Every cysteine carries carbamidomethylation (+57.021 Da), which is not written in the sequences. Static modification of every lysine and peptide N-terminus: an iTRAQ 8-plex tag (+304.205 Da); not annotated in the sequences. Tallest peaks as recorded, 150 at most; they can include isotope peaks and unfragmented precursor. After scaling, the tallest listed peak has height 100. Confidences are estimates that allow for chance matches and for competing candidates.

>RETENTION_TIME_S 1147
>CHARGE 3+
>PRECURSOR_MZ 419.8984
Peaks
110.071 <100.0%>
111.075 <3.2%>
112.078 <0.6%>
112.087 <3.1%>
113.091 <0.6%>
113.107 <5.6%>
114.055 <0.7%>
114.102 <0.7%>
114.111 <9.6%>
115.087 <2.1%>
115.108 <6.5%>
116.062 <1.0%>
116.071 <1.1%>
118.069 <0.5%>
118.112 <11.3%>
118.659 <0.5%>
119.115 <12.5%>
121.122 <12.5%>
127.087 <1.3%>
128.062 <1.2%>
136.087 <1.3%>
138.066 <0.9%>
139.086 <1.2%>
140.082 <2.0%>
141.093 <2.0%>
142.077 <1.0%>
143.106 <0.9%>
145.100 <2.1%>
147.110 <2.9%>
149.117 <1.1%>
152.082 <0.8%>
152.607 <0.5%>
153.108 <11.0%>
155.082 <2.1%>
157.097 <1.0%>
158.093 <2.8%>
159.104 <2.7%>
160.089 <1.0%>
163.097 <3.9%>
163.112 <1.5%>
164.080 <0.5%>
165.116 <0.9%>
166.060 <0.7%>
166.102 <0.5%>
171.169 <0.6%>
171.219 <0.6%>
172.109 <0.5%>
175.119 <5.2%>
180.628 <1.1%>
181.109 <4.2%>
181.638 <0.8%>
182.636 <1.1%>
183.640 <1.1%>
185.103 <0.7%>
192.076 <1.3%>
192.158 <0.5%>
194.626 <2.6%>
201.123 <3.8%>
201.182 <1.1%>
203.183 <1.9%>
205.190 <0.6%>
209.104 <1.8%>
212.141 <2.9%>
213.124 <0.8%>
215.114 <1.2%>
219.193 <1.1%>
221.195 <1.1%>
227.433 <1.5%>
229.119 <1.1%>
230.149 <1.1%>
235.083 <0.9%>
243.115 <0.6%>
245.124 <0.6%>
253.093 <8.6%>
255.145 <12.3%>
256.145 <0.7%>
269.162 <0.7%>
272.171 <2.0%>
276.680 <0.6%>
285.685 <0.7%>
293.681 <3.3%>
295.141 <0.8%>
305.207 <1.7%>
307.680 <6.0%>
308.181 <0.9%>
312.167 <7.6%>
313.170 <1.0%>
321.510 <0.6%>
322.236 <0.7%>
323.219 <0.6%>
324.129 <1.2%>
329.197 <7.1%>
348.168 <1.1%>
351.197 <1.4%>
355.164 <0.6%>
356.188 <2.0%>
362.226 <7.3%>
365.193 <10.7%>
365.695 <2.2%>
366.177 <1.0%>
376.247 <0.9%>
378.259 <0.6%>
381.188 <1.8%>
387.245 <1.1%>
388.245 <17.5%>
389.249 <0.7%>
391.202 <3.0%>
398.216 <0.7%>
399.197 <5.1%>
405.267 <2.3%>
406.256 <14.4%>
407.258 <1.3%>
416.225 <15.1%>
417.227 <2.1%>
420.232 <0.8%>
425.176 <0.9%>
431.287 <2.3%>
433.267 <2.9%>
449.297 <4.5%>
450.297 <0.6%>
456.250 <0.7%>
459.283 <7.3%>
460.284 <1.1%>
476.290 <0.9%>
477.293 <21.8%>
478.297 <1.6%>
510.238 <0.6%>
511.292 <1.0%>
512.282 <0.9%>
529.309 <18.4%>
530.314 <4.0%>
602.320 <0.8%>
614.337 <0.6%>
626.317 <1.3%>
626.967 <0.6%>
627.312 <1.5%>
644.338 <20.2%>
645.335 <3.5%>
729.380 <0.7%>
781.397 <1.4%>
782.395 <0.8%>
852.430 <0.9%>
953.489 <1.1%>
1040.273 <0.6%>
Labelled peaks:
| m/z | ion |
|---|---|
| 110.071 | imm(H) |
| 477.293 | b2 |
| 644.338 | y6 |
| 529.309 | y5 |
| 416.225 | y4 |
| 406.256 | b1 |
| 121.122 | reporter |
| 119.115 | reporter |
| 255.145 | y2-NH3 |
| 118.112 | reporter |
| 365.193 | b4 2+ |
| 114.111 | reporter |
| 253.093 | internal HD |
| 312.167 | y3-NH3 |
| 459.283 | b2-H2O |
| 329.197 | y3 |
| 115.108 | reporter |
| 307.680 | b3 2+ |
| 113.107 | reporter |
| 175.119 | y1 |
| 399.197 | y4-NH3 |
| 449.297 | a2 |
| 181.109 | internal AH-CO |
| 530.314 | y5 13C |
| 201.123 | internal IS |
| 111.075 | imm(H) 13C |
| 112.087 | imm(R-NH3) |
| 391.202 | y7 2+ |
| 158.093 | y1-NH3 |
| 365.695 | b4 2+ 13C |
| 417.227 | y4 13C |
| 155.082 | internal GP |
| 356.188 | b4-H2O 2+ |
| 272.171 | y2 |
| 209.104 | internal AH |
| 478.297 | b2 13C |
| 627.312 | y6-NH3 |
| 781.397 | y7 |
| 127.087 | internal GP-CO |
| 407.258 | b1 13C |
| 626.317 | y6-H2O |
| 324.129 | internal AHD |
| 460.284 | b2-H2O 13C |
| 229.119 | internal DI |
| 366.177 | internal HDI |
| 313.170 | y3-NH3 13C |
| 511.292 | y5-H2O |
| 308.181 | b3 2+ 13C |
| 512.282 | y5-NH3 |
| 852.430 | y8 |
| 782.395 | y7 13C |
| 398.216 | y4-H2O |
| 456.250 | b6-H2O 2+ |
| 729.380 | b4 |
| 114.102 | reporter |
| 113.091 | imm(R-NH3) 13C |
| 378.259 | a1 |
| 112.078 | imm(H) 13C2 |
| 450.297 | a2 13C |
Assignment: TAHDISGPR
Match confidence: 99%
Share of listed intensity explained: 74%
Measured neutral mass: 1256.673 Da

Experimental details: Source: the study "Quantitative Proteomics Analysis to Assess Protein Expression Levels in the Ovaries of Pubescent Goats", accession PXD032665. The specimen is from Capra hircus. Enzyme used for proteolysis: trypsin. Note that the instrument was Q Exactive HF.